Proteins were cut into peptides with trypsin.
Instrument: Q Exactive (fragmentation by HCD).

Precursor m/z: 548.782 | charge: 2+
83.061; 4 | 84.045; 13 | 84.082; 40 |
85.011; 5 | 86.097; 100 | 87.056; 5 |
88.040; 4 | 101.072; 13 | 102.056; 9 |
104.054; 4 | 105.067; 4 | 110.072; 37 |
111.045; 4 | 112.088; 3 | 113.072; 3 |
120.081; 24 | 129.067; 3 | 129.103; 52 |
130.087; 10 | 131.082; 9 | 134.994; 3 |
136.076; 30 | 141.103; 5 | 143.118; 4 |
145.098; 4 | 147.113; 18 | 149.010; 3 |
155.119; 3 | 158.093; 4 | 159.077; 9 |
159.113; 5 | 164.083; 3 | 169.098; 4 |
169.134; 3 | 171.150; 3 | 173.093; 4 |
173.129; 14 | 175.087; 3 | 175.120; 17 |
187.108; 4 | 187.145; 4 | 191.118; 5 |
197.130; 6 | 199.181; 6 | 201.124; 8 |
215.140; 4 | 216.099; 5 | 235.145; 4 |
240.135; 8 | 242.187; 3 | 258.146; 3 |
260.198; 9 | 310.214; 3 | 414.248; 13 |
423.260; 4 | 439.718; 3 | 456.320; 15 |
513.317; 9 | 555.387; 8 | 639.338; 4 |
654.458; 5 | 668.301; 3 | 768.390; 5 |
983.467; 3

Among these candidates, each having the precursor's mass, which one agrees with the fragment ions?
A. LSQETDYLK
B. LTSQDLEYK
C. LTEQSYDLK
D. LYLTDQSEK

A = LSQETDYLK. b and y ions matched in the spectrum: 7 for A, 3 for B, 4 for C and 2 for D.

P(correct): 99%
Fragment ions: 147.113 [y1] | 260.198 [y2] | 423.260 [y3] | 639.338 [y5] | 768.390 [y6] | 983.467 [y8] | 201.124 [b2] | 129.103 [y1-H2O] | 130.087 [y1-NH3] | 242.187 [y2-H2O] | 439.718 [y7-H2O++] | 173.129 [a2] | 84.045 [Imm-E-H2O] | 84.082 [Imm-K-NH3] | 86.097 [Imm-L/I] | 88.040 [Imm-D] | 101.072 [Imm-Q] | 102.056 [Imm-E] | 136.076 [Imm-Y]